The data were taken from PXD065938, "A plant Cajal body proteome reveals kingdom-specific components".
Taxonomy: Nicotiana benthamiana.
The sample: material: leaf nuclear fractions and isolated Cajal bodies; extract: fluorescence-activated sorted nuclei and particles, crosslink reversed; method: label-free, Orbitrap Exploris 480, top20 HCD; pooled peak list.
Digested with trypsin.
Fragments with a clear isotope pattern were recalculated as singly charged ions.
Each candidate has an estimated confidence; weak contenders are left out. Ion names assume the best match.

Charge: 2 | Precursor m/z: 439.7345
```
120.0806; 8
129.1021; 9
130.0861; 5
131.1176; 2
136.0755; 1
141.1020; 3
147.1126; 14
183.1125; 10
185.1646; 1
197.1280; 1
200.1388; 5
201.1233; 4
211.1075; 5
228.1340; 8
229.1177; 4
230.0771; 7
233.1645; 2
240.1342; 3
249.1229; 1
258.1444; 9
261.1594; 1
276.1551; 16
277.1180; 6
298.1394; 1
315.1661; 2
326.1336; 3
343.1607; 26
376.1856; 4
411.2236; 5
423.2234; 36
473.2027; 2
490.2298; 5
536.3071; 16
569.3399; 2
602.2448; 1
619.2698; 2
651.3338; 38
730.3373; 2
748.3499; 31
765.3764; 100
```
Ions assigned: immonium F at 120.0806, y1-H2O+ at 129.1021, y1-NH3+ at 130.0861, y1+ at 147.1126, a2+ at 200.1388, int DI-CO at 201.1233, b2-NH3+ at 211.1075, b2+ at 228.1340, int DI at 229.1177, int ND at 230.0771, int IF-CO at 233.1645, int FE-CO at 249.1229, y2-H2O+ at 258.1444, int IF at 261.1594, y2+ at 276.1551, int FE at 277.1180, a3+ at 315.1661, b3-NH3+ at 326.1336, b3+ at 343.1607, int DIF at 376.1856, y3+ at 423.2234, int NDIF at 490.2298, y4+ at 536.3071, y5+ at 651.3338, y6-NH3+ at 748.3499, y6+ at 765.3764
Assignment: INDIFEK
Chance of being right: 70%
Lower-ranked matches: LNDLFEK (confidence 25%)
I/L variants: identical fragment masses.
Measured neutral mass: 877.454 Da